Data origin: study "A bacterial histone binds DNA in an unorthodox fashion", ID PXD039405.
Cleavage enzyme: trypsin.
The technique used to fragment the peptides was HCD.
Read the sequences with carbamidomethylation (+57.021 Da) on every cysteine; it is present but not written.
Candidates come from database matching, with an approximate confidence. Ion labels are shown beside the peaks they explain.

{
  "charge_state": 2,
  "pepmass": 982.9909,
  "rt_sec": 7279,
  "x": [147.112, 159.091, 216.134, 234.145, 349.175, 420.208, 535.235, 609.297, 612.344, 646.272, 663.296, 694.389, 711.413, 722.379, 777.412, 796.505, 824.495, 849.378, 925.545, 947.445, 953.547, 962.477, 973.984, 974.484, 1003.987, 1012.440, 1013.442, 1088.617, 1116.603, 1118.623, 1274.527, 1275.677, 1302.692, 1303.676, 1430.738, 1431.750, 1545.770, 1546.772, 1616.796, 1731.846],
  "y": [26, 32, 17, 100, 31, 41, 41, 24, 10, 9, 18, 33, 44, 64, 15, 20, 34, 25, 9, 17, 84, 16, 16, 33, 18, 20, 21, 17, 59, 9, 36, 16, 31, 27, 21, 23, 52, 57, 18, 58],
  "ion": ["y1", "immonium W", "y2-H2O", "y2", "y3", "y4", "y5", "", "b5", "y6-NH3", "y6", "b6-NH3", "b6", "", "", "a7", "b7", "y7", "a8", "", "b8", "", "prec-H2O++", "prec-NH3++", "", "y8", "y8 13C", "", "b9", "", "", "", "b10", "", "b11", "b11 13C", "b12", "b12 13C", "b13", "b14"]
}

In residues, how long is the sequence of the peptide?
16 residues.

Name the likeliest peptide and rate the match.
RIENVVLEYWQDADSK, 0.99

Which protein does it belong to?
Dys protein (dys, Q6MKN9, Bdellovibrio bacteriovorus), residues 124 to 139.